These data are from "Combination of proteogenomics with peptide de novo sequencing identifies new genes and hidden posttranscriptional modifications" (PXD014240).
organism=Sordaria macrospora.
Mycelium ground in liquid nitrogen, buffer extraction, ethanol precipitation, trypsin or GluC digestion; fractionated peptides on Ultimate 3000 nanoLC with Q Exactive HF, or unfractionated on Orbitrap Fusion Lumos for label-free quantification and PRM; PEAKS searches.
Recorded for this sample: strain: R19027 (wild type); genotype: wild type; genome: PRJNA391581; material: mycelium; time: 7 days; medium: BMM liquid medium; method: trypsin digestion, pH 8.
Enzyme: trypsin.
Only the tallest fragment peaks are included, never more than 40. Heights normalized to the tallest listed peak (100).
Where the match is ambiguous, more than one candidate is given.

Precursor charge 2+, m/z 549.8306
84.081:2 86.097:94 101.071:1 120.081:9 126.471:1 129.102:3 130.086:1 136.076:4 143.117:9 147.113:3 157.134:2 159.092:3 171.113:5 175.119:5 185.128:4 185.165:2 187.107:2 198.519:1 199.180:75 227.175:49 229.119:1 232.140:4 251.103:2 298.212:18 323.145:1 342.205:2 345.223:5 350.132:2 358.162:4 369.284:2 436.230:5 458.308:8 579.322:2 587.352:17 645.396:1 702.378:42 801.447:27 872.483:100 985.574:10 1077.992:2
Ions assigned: 86.097 is L/I immonium, 143.117 is internal-AV-CO, 157.134 is internal-LA-CO, 171.113 is internal-AV, 175.119 is y1, 185.128 is internal-LA, 199.180 is a2, 227.175 is b2, 232.140 is y2, 298.212 is b3, 345.223 is y3, 358.162 is internal-DEL, 458.308 is y4, 587.352 is y5, 702.378 is y6, 801.447 is y7, 872.483 is y8, 985.574 is y9
Top hit: LLAVDELLGR (0.99)
Molecular formula: C49H87N13O15
Precursor error: +2.0 ppm
Backbone bonds with an ion: 9 of 9
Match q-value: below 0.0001
Neutral mass: 1097.647 Da
Residues whose order the peaks leave open: none